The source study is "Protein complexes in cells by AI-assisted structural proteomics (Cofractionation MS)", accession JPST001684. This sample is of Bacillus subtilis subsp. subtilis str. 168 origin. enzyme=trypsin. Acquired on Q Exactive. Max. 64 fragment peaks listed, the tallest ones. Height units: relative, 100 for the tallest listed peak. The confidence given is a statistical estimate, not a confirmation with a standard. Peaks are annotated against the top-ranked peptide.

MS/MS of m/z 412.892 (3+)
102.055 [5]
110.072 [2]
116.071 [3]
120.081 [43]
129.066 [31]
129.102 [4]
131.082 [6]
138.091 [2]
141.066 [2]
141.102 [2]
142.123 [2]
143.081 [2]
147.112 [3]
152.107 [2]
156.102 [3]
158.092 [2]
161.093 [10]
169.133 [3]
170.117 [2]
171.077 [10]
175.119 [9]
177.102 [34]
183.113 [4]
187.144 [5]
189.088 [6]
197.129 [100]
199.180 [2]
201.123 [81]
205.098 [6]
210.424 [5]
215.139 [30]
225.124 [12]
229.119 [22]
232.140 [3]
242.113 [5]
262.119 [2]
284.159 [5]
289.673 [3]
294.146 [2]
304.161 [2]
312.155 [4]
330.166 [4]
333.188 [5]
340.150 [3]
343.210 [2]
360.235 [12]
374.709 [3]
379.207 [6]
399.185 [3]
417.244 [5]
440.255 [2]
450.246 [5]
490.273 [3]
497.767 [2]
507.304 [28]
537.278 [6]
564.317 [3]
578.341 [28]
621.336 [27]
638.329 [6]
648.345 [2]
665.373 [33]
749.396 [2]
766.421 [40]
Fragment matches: y1 +K 147.11 | y3 +GR 360.24 | y4 +F 507.30 | y5 +A 578.34 | y5++ 289.67 | y6 +S 665.37 | y6++ 333.19 | y7 +T 766.42 | y8++ +L 440.26 | y9++ +D 497.77 | y1-H2O 129.10 | y3-NH3 343.21 | y4-NH3 490.27 | y6-NH3 648.35 | y7-NH3 749.40 | y7-H2O++ 374.71 | b2-H2O 225.12 | b3-H2O 340.15 | a1 102.06 | a2 215.14 | a3 330.17 | imm F 120.08
Putative peptide: EIDLTSAFGRK (high, 99%)
Explained intensity: 38%
Cleavages seen: 8 of 10
Organism: Bacillus subtilis
Observed mass: 1235.654 Da